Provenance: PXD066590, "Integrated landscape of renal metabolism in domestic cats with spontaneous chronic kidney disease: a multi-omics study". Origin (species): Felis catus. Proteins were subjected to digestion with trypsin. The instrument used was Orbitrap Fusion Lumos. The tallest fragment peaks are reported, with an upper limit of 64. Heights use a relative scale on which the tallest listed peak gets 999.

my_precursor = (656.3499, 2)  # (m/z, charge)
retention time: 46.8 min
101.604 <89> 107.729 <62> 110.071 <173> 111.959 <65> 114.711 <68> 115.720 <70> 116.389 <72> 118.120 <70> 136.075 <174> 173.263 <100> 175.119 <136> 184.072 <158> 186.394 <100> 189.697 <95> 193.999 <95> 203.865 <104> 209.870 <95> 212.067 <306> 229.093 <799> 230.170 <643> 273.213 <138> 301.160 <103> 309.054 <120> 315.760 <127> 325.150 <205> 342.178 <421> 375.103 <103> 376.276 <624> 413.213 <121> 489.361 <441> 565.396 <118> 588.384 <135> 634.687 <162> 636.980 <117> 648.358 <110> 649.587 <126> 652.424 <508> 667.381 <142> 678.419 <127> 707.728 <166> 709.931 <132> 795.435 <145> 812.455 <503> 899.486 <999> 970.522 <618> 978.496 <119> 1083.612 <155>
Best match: NNLASC[Carbamidomethyl]YLK[TMT6plex] - 0.99
Molecular formula: C54[13C]4H95N14[15N]O17S; Calculated monoisotopic mass: 1310.6856 Da; Mass error: -0.2 ppm; Explained intensity: 65%; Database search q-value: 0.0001; Order taken from the database: none
Annotation: 136.075: Y immonium; 212.067: b_2-NH3; 229.093: b_2; 230.170: cleaved tag; 325.150: b_3-NH3; 342.178: b_3; 376.276: y_1; 413.213: b_4; 489.361: y_2; 652.424: y_3; 795.435: y_4-NH3; 812.455: y_4; 899.486: y_5; 970.522: y_6; 1083.612: y_7